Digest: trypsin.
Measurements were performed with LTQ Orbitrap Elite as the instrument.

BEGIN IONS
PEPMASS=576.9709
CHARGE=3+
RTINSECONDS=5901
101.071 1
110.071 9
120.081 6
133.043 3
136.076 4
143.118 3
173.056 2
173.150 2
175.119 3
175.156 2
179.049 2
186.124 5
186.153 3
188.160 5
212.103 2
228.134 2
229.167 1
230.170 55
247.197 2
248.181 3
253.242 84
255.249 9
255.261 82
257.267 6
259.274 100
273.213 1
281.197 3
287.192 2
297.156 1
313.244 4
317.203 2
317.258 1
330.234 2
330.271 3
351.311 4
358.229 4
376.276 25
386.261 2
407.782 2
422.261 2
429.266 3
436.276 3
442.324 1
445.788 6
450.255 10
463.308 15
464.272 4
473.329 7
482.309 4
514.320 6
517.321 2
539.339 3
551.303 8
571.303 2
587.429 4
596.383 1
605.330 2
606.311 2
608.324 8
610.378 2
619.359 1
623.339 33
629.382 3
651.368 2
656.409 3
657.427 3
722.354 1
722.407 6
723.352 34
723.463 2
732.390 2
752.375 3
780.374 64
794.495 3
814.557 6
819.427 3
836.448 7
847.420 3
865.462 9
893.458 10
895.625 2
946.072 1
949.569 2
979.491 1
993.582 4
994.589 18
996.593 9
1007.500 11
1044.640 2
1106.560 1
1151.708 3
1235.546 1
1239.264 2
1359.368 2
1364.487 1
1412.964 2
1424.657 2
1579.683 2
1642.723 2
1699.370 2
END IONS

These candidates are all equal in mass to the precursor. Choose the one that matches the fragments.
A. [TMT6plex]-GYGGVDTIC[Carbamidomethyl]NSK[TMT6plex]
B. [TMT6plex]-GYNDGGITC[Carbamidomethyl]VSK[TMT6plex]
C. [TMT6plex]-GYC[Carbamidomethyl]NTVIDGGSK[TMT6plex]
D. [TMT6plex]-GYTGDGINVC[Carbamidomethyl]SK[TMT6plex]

Selected: D, [TMT6plex]-GYTGDGINVC[Carbamidomethyl]SK[TMT6plex]. Match counts for b and y ions: 4 for A, 6 for B, 4 for C and 14 for D.

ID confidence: 0.99
Ions assigned:
imm C(cam): 133.04
imm Y: 136.08
intact tag: 230.17
b1: 287.19
y1: 376.28
a2: 422.26
b2: 450.26
y2: 463.31
b3: 551.30
y3-H2O: 605.33
y3-NH3: 606.31
b4: 608.32
y3: 623.34
y4: 722.41
b5: 723.35
a6: 752.38
b6: 780.37
y5-NH3: 819.43
y5: 836.45
a7: 865.46
b7: 893.46
b8: 1007.50
b9: 1106.56